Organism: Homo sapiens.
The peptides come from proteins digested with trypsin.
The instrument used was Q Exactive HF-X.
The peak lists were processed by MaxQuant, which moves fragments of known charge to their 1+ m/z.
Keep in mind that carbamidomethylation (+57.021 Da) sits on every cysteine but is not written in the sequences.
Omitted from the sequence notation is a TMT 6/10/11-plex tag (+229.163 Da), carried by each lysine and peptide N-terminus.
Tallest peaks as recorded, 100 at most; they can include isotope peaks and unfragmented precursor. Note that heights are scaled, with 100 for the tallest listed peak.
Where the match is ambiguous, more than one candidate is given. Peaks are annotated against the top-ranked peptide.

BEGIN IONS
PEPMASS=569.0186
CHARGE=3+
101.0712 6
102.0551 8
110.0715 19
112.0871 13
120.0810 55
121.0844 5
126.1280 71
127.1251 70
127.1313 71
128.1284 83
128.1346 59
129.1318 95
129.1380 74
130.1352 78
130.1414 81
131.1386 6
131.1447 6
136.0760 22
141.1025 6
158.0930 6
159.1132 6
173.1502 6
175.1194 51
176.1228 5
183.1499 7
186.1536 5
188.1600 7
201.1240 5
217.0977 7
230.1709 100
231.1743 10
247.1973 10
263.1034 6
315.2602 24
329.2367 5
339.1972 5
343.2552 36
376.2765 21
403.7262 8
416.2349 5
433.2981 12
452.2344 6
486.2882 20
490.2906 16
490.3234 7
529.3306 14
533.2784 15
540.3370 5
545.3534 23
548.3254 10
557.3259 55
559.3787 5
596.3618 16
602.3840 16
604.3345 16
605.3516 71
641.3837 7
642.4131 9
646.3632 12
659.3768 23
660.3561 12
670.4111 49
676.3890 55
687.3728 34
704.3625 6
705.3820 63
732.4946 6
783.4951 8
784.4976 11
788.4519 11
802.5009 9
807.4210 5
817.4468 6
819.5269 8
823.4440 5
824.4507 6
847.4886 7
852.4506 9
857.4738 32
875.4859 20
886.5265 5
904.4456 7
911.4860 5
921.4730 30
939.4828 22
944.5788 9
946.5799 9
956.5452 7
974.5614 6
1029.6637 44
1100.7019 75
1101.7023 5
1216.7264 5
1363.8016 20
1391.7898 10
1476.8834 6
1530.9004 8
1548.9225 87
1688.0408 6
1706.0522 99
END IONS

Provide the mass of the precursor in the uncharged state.
(m/z − 1.00728) × 3 = 1704.034 Da.

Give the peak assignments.
230.1709 [tag ion], 129.1318 [reporter ion], 128.1284 [reporter ion], 130.1414 [reporter ion], 130.1352 [reporter ion], 1100.7019 [y8], 129.1380 [reporter ion], 126.1280 [reporter ion], 605.3516 [b3], 127.1313 [reporter ion], 127.1251 [reporter ion], 128.1346 [reporter ion], 676.3890 [b4], 120.0810 [imm. F], 175.1194 [y1], 1029.6637 [y7], 343.2552 [b1], 315.2602 [a1], 602.3840 [y3-NH3], 112.0871 [imm. R-NH3], 231.1743 [tag ion isotope], 802.5009 [y5-NH3], 819.5269 [y5], 490.3234 [b2], 131.1386 [reporter ion], 732.4946 [y4], 131.1447 [reporter ion], 158.0930 [y1-NH3], 176.1228 [y1 isotope], 1101.7023 [y8 isotope], 121.0844 [imm. F isotope], 886.5265 [b6]

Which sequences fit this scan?
  LFDAPLSISKR, very strong, 99%

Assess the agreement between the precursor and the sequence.
A theoretical m/z of 569.0186 puts the error at 0.0 ppm.

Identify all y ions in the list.
y1, y4, y5, y7 and y8.

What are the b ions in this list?
b1, b2, b3, b4 and b6.

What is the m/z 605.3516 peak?
The ion at m/z 605.3516 is b3, corresponding to the first 3 residues (LFD), charge 1+.